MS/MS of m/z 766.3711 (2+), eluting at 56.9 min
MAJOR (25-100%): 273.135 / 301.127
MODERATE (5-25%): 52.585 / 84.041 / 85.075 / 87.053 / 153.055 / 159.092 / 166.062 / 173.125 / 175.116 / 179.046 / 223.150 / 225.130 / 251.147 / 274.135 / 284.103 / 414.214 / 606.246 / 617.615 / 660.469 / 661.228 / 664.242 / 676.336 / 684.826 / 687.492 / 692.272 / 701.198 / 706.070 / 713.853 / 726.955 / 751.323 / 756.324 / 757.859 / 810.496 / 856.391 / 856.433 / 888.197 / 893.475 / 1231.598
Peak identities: b2 = 301.127; a2 = 273.135; y10 = 1231.598; b3 = 414.214; y1 = 175.116; y11^2+ = 684.826; y5 = 676.336; int. HL = 251.147; precursor-17^2+ = 757.859; b7 = 856.391; imm. W = 159.092
Plausible peptides:
1) YHLENAQSWLDR (confidence 0.90)
Modified residues: none
Molecular formula: C68H98N20O21
Error: +4.0 ppm
Intensity explained: 51%
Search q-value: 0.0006
Protein match: Phenylacetate-CoA oxygenase subunit PaaI (paaC, I3RB87)
Position in protein: 146-157
Taxon: Haloferax mediterranei

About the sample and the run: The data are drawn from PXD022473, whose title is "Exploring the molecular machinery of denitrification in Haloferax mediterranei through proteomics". Sample species: Haloferax mediterranei ATCC 33500. The sample: strain: R-4 (ATCC 33500); material: membrane fraction (detergent micelles); genotype: wild type; treatment: anaerobic with 50 mM nitrate (denitrifying); time: 6 days anaerobic incubation; medium: 20% salt water with 0.5% yeast extract; extract: Triton X-100 solubilised membrane proteins; method: reversed-phase peptide LC, positive ESI QTOF, Auto MS/MS. Digestion of the proteins employed trypsin. Fragmentation | CID.